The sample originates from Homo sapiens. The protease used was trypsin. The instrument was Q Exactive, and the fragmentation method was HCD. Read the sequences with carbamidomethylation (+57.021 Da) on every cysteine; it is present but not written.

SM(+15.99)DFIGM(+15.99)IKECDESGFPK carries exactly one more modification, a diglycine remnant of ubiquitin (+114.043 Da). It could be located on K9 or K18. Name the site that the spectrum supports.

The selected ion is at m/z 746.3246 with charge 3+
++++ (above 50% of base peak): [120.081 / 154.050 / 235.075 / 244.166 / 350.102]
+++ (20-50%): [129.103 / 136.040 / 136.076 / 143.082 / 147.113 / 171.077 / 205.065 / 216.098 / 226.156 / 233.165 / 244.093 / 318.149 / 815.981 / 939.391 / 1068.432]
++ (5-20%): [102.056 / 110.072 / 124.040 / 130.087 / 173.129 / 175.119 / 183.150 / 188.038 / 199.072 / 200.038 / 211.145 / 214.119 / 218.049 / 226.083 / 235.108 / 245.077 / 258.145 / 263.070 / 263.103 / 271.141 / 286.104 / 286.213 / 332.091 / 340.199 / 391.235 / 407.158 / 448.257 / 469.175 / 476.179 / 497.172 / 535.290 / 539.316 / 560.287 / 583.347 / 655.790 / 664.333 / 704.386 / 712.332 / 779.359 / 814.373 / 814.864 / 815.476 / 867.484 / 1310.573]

K9 fits y1 at 147.113, y2 at 244.166 and y9 at 1068.432; the alternative, K18, fails to. Answer: K9 (SM(+15.99)DFIGM(+15.99)IK(+114.04)ECDESGFPK).

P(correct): 99%
Assignments:
y2 244.17
b3 350.10
b2 235.08
imm F 120.08
b2-CH4SO 171.08
y9 1068.43
y1-H2O 129.10
y1 147.11
y2-H2O 226.16
y8 939.39
internal-IGM(+15.99) 318.15
a4 469.18
b4 497.17
y5 535.29
b3-CH4SO 286.10
y10 1310.57
y6 664.33
y7 779.36
y1-NH3 130.09
imm E 102.06
y10++ 655.79
y4 448.26
y3 391.24
y11++ 712.33
b3-H2O 332.09
internal-GM(+15.99)IK(+114.04) 560.29